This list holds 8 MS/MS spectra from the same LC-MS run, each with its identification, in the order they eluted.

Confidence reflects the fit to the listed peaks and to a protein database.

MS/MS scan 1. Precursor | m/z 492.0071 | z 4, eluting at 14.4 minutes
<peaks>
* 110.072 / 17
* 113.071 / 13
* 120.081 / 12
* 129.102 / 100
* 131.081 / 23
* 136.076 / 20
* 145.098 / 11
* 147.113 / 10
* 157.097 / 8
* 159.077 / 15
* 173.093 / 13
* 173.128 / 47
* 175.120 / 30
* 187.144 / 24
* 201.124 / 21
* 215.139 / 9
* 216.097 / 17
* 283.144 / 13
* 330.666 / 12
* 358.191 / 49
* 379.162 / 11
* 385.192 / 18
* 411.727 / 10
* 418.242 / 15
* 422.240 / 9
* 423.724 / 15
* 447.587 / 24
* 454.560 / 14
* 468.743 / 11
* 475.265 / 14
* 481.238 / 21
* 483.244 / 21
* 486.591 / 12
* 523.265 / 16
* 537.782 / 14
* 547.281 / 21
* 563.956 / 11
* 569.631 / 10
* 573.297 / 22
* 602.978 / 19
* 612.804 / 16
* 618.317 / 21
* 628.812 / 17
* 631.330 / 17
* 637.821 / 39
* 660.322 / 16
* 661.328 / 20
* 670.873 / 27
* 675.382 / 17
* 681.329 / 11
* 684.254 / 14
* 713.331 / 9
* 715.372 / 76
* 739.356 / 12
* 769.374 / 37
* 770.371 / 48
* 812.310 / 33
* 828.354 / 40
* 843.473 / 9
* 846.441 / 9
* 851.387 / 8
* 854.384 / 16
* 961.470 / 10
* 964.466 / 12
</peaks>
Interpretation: GTTNNHPC[+71.0371]LLKPAEATAR
Confidence: fairly confident
Protein's organism: Cellulophaga lytica
Ions assigned:
| m/z | ion |
|---|---|
| 715.372 | y7 |
| 358.191 | y7++ |
| 175.120 | y1 |
| 670.873 | y12++ |
| 447.587 | y12+++ |
| 131.081 | a2 |
| 547.281 | y5 |
| 618.317 | y6 |
| 602.978 | y16+++ |
| 385.192 | int PC[+71.0371]L |
| 110.072 | H immonium |
| 418.242 | y4 |
| 159.077 | b2 |
| 843.473 | y8 |
| 422.240 | y8++ |

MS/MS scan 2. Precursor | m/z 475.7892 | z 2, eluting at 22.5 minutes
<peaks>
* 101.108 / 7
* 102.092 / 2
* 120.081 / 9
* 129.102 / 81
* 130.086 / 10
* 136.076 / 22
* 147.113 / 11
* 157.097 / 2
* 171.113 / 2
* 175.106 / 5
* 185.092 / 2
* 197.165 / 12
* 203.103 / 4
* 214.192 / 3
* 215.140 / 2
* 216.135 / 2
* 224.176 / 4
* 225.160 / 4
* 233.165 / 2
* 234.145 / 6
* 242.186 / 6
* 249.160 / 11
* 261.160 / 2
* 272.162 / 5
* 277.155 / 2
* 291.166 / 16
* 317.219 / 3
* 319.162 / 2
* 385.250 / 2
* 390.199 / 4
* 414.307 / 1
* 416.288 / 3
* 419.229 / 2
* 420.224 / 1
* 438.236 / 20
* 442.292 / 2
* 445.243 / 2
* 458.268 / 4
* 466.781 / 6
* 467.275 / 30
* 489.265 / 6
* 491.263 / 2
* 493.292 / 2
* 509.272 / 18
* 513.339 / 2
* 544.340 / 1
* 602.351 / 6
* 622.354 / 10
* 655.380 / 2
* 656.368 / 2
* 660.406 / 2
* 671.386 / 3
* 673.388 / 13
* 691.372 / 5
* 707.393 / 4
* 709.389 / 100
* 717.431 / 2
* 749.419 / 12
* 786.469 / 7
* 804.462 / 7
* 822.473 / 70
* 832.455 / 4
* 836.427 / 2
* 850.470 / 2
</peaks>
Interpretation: KLSLAFGSK
Confidence: confident
PTMs: none | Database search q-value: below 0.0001 | Protein's organism: Cellulophaga lytica | Order not shown by the fragments: none
Ions assigned:
| m/z | ion |
|---|---|
| 709.389 | y7 |
| 129.102 | y1-H2O |
| 822.473 | y8 |
| 467.275 | prec-NH3++ |
| 438.236 | y4 |
| 509.272 | y5 |
| 291.166 | y3 |
| 147.113 | y1 |
| 622.354 | y6 |
| 130.086 | y1-NH3 |
| 120.081 | F immonium |
| 804.462 | b8 |
| 101.108 | a1 |
| 234.145 | y2 |
| 242.186 | b2 |
| 466.781 | prec-H2O++ |
| 691.372 | y7-H2O |
| 272.162 | int SLA |
| 225.160 | b2-NH3 |
| 224.176 | b2-H2O |
| 214.192 | a2 |
| 660.406 | b6 |
| 216.135 | y2-H2O |
| 419.229 | int SLAF |
| 491.263 | y5-H2O |
| 513.339 | b5 |
| 717.431 | b7 |
| 420.224 | y4-H2O |
Apparently also in the isolation window: TTFLVAGDK/2 at m/z 476.26, with b2 203.103, y3 319.162, y4 390.199, y5 489.265, y6 602.351, y7 749.419, y8 850.470

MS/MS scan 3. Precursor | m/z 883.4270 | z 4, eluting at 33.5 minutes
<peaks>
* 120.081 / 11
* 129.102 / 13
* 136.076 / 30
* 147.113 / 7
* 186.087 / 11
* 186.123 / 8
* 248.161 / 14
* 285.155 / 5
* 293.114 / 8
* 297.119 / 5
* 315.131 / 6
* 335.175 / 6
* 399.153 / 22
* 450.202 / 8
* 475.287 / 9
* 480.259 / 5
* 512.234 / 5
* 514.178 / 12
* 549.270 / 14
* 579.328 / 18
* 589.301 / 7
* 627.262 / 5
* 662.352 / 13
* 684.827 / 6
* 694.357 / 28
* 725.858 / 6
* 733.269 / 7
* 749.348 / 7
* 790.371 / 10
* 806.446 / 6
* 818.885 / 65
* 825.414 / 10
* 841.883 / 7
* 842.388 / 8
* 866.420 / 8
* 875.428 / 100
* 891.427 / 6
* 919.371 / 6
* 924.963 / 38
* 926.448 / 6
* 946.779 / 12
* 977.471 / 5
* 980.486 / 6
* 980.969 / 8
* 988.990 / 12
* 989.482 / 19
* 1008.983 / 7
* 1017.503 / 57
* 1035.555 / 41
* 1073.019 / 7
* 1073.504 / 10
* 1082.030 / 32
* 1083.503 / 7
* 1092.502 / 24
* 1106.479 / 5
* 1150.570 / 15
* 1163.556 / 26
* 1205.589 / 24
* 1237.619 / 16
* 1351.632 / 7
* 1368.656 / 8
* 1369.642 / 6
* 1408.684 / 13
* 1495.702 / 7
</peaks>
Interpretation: GKFFVDPGEDIYEGQVIGENSRGDDMTVNITK
Confidence: confident
PTMs: none | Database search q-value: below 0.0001 | Protein's organism: Cellulophaga lytica | Order not shown by the fragments: G1-K2, P7-E9, N20-D25, M26-V28, N29-I30
Ions assigned:
| m/z | ion |
|---|---|
| 875.428 | y16++ |
| 818.885 | y15++ |
| 1017.503 | y19++ |
| 924.963 | y17++ |
| 1082.030 | y20++ |
| 136.076 | Y immonium |
| 694.357 | b6 |
| 1163.556 | y21++ |
| 1092.502 | b10 |
| 1205.589 | b11 |
| 399.153 | int DPGE |
| 579.328 | b5 |
| 248.161 | y2 |
| 129.102 | y1-H2O |
| 988.990 | y18++ |
| 120.081 | F immonium |
| 1073.504 | y20-NH3++ |
| 790.371 | y14++ |
| 475.287 | y4 |
| 293.114 | int YE |
| 1368.656 | b12 |
| 866.420 | y16-H2O++ |
| 186.123 | b2 |
| 842.388 | b15++ isotope |
| 1073.019 | y20-H2O++ |
| 749.348 | b13++ |
| 1351.632 | b12-NH3 |
| 841.883 | b15++ |
| 1008.983 | y19-NH3++ |
| 147.113 | y1 |
| 891.427 | b16++ |
| 806.446 | y7 |
| 315.131 | int EGQ |
| 980.486 | y18-NH3++ |
| 725.858 | y13++ |
| 684.827 | b12++ |
| 297.119 | int EGQ-H2O |
| 285.155 | int GQV |
| 480.259 | b4 |
| 977.471 | b9 |
| 512.234 | int PGEDI |
Apparently also in the isolation window: GAGSSGNSDPLYIVDGMK/2 at m/z 884.42, with b3 186.087, y3 335.175, y4 450.202, y5 549.270, y6 662.352, y7 825.414, y9 1035.555, b12 1106.479, y11 1237.619, y13 1408.684

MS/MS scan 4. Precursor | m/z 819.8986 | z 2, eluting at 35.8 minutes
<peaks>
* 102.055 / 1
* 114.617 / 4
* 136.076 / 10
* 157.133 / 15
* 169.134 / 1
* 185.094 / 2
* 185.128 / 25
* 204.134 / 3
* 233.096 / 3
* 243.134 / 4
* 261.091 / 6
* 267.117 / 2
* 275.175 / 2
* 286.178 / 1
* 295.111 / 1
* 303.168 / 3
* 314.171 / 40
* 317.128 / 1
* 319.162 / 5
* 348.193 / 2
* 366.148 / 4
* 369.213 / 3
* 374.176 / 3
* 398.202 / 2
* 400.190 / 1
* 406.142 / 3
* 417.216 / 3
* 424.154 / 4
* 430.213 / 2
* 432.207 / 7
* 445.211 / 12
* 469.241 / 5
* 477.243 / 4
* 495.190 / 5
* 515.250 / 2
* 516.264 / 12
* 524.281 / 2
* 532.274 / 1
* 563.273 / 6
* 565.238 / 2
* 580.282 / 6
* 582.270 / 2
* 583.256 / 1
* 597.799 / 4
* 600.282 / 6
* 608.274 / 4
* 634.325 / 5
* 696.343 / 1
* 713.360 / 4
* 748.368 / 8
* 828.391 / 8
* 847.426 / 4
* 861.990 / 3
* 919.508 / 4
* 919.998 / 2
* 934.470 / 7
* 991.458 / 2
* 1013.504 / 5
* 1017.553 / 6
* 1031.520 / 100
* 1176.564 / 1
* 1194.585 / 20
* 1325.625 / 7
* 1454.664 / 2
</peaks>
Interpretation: ALEMYPSVNAMIDGK
Confidence: confident
PTMs: none | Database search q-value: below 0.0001 | Protein's organism: Cellulophaga lytica | Order not shown by the fragments: A1-L2, A10-I12, G14-K15
Ions assigned:
| m/z | ion |
|---|---|
| 1031.520 | y10 |
| 314.171 | b3 |
| 185.128 | b2 |
| 1194.585 | y11 |
| 157.133 | a2 |
| 516.264 | y10++ |
| 445.211 | b4 |
| 136.076 | Y immonium |
| 748.368 | y7 |
| 934.470 | y9 |
| 1325.625 | y12 |
| 261.091 | int EM |
| 600.282 | int PSVNAM |
| 580.282 | a5 |
| 469.241 | int PSVNA |
| 319.162 | y3 |
| 634.325 | y6 |
| 1013.504 | y10-H2O |
| 608.274 | b5 |
| 847.426 | y8 |
| 424.154 | int EMY |
| 597.799 | y11++ |
| 243.134 | int LE |
| 374.176 | int LEM |
| 204.134 | y2 |
| 417.216 | a4 |
| 233.096 | int EM-CO |
| 406.142 | int EMY-H2O |
| 430.213 | int NAMI |
| 1454.664 | y13 |
| 398.202 | int PSVN |
| 267.117 | int MY-CO |
| 185.094 | int PS |
| 317.128 | int NAM |
| 295.111 | int MY |
| 1176.564 | y11-H2O |
| 102.055 | E immonium |
| 286.178 | a3 |

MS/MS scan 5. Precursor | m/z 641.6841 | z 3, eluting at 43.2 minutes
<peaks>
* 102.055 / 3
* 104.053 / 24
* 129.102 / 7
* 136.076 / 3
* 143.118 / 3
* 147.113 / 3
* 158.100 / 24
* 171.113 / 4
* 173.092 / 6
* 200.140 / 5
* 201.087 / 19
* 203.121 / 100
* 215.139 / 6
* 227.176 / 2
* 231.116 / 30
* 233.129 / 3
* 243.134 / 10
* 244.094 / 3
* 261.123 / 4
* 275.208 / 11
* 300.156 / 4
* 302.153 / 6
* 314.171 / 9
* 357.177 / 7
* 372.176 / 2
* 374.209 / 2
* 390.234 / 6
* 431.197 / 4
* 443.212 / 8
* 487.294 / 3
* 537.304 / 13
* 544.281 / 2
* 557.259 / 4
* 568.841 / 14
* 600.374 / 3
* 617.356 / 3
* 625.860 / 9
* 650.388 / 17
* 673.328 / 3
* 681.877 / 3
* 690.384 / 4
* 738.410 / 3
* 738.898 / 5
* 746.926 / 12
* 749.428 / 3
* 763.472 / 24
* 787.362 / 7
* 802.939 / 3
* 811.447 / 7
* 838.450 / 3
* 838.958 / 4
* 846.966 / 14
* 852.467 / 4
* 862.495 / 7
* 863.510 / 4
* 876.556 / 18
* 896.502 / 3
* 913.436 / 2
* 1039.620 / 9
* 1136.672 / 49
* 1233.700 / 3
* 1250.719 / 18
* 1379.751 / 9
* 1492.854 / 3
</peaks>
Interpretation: MVAELENPYILLFDKK
Confidence: confident
PTMs: none | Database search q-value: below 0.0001 | Protein's organism: Cellulophaga lytica | Order not shown by the fragments: none
Ions assigned:
| m/z | ion |
|---|---|
| 203.121 | a2 |
| 1136.672 | y9 |
| 231.116 | b2 |
| 104.053 | M immonium |
| 763.472 | y6 |
| 201.087 | int AE |
| 1250.719 | y10 |
| 876.556 | y7 |
| 650.388 | y5 |
| 568.841 | y9++ |
| 846.966 | y14++ |
| 537.304 | y4 |
| 746.926 | y12++ |
| 275.208 | y2 |
| 243.134 | int EL |
| 314.171 | int AEL |
| 1379.751 | y11 |
| 1039.620 | y8 |
| 625.860 | y10++ |
| 443.212 | int AELE |
| 129.102 | y1-H2O |
| 787.362 | b7 |
| 357.177 | int LEN |
| 811.447 | y13++ |
| 215.139 | int EL-CO |
| 302.153 | b3 |
| 390.234 | y3 |
| 173.092 | int AE-CO |
| 431.197 | b4 |
| 300.156 | int VAE |
| 690.384 | y11++ |
| 261.123 | int PY |
| 838.958 | y14-NH3++ isotope |
| 171.113 | int VA |
| 244.094 | int EN |
| 896.502 | y15++ |
| 147.113 | y1 |
| 233.129 | int PY-CO |
| 136.076 | Y immonium |
| 673.328 | b6 |
| 102.055 | E immonium |
| 487.294 | int PYIL |
| 1492.854 | y12 |
| 1233.700 | y10-NH3 |
| 681.877 | y11-NH3++ |
| 600.374 | int PYILL |
| 838.450 | y14-NH3++ |
| 738.410 | y12-NH3++ |
| 802.939 | y13-NH3++ |
| 143.118 | int VA-CO |
| 372.176 | int ELE |
| 227.176 | int IL |
| 544.281 | b5 |
| 374.209 | int PYI |

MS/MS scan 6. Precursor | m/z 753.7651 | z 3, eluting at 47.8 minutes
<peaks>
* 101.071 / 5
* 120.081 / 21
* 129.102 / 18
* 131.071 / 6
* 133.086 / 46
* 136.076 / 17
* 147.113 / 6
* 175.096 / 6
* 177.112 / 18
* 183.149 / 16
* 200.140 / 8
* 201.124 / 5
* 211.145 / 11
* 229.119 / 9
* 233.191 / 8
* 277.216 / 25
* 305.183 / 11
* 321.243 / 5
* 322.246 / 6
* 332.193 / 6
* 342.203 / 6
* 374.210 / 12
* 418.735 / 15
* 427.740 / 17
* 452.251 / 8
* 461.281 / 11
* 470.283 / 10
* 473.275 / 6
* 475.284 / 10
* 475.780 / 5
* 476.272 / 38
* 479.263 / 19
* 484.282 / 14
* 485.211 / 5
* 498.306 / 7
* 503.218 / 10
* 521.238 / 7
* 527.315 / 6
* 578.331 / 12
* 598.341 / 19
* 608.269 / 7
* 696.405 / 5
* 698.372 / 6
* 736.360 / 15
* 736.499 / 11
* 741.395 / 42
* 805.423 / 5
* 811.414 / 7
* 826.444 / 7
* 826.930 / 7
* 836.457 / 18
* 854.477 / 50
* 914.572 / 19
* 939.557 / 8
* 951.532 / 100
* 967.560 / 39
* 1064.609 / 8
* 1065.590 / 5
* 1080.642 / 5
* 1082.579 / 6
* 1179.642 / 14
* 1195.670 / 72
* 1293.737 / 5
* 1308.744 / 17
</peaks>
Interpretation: IDRLPTGTIIDIPIYVFNAK
Confidence: confident
PTMs: none | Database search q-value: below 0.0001 | Protein's organism: Cellulophaga lytica | Order not shown by the fragments: I1-D2, R3-L4, P5-T6, G7-T8, P13-I14, N18-A19
Ions assigned:
| m/z | ion |
|---|---|
| 951.532 | y8 |
| 1195.670 | b11 |
| 854.477 | b8 |
| 741.395 | y6 |
| 967.560 | b9 |
| 476.272 | y8++ |
| 120.081 | F immonium |
| 479.263 | y4 |
| 598.341 | b11++ |
| 129.102 | y1-H2O |
| 836.457 | b8-H2O |
| 136.076 | Y immonium |
| 1308.744 | b12 |
| 427.740 | b8++ |
| 183.149 | int LP-CO |
| 418.735 | b8-H2O++ |
| 1179.642 | y10 |
| 484.282 | b9++ |
| 374.210 | int PIY |
| 578.331 | y5 |
| 211.145 | int LP |
| 229.119 | b2 |
| 1064.609 | y9 |
| 200.140 | y2-H2O |
| 498.306 | b4 |
| 473.275 | int PIYV |
| 147.113 | y1 |
| 342.203 | int IID |
| 332.193 | y3 |
| 696.405 | b6 |
| 201.124 | a2 |
| 1080.642 | b10 |

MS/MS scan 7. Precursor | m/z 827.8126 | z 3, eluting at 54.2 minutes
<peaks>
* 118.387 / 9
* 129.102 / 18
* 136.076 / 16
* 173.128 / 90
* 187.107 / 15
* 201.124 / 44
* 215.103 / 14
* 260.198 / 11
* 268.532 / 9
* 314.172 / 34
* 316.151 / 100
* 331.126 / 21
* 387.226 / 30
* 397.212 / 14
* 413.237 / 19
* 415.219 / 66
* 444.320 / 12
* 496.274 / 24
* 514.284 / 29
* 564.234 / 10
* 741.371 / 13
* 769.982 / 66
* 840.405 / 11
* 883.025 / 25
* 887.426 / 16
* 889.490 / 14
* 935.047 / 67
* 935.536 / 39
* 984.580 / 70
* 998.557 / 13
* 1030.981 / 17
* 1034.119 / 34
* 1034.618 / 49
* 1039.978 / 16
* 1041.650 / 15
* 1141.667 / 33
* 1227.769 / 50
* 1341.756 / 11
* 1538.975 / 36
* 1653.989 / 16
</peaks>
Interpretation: TVDVVVSQDPTLSVENIIKLALK
Confidence: confident
PTMs: none | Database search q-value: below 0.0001 | Protein's organism: Cellulophaga lytica | Order not shown by the fragments: T1-V2, S7-Q8, P10-L12, S13-V14, E15-K19, L20-A21, L22-K23
Ions assigned:
| m/z | ion |
|---|---|
| 316.151 | b3 |
| 173.128 | a2 |
| 984.580 | y18++ |
| 935.047 | y17++ |
| 769.982 | y14++ |
| 415.219 | b4 |
| 1227.769 | y11 |
| 1034.618 | y19++ isotope |
| 201.124 | b2 |
| 1538.975 | y14 |
| 1034.119 | y19++ |
| 314.172 | int VDV |
| 387.226 | a4 |
| 514.284 | b5 |
| 883.025 | y16-NH3++ |
| 496.274 | b5-H2O |
| 331.126 | int SQD |
| 129.102 | y1-H2O |
| 1653.989 | y15 |
| 1041.650 | y9 |
| 187.107 | int VS |
| 215.103 | int VD |
| 397.212 | b4-H2O |
| 444.320 | y4 |
| 260.198 | y2 |

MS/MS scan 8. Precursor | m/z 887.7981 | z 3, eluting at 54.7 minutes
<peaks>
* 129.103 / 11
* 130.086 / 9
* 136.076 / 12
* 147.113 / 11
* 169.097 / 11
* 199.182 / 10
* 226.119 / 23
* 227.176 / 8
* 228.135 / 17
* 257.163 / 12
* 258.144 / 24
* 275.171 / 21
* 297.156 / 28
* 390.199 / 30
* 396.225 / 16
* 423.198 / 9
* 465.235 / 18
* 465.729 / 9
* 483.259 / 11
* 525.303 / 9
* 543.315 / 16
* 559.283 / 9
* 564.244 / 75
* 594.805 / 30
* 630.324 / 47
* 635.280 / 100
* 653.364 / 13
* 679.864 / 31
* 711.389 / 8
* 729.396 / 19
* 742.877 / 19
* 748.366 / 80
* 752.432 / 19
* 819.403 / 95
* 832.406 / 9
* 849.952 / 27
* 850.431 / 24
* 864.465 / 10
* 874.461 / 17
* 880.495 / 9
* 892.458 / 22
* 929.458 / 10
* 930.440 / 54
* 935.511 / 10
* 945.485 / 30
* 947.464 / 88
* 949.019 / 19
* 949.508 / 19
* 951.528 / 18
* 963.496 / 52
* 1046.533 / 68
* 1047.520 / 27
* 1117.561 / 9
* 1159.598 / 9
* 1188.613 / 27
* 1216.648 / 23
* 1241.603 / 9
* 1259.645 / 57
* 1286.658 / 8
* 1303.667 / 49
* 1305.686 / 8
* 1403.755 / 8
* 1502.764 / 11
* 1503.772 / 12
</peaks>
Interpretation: LLGTSAWYAPGAAVSGLVQAIAC[+71.0371]DQK
Confidence: fairly confident
Protein's organism: Cellulophaga lytica
Ions assigned:
| m/z | ion |
|---|---|
| 635.280 | y5 |
| 819.403 | y7 |
| 947.464 | y8 |
| 748.366 | y6 |
| 564.244 | y4 |
| 1046.533 | y9 |
| 1259.645 | b13 |
| 930.440 | y8-NH3 |
| 963.496 | b9 |
| 1303.667 | y12 |
| 390.199 | y3 |
| 945.485 | b9-H2O |
| 297.156 | int APGA |
| 1188.613 | b12 |
| 849.952 | y17++ |
| 258.144 | y2-NH3 |
| 1216.648 | y11 |
| 226.119 | int APG |
| 892.458 | b8 |
| 275.171 | y2 |
| 729.396 | b7 |
| 465.235 | y8-H2O++ |
| 228.135 | int VQ |
| 396.225 | int PGAAV |
| 543.315 | b6 |
| 136.076 | Y immonium |
| 257.163 | y2-H2O |
| 1503.772 | b16 isotope |
| 483.259 | int PGAAVS |
| 1502.764 | b16 |
| 147.113 | y1 |
| 129.103 | y1-H2O |
| 169.097 | int AP |
| 199.182 | a2 |
| 929.458 | y8-H2O |
| 864.465 | a8 |
| 525.303 | b6-H2O |
| 130.086 | y1-NH3 |
| 1117.561 | b11 |
| 711.389 | b7-H2O |
| 1286.658 | y12-NH3 |
| 227.176 | b2 |

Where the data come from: Species in the dataset: Cellulophaga lytica and Pseudosulfitobacter pseudonitzschiae. The sample: material: cells from agar colonies; medium: RMAR agar (1.2% agar). Digest: trypsin. The mass spectrometer used was Orbitrap Exploris 480, with HCD as the fragmentation method.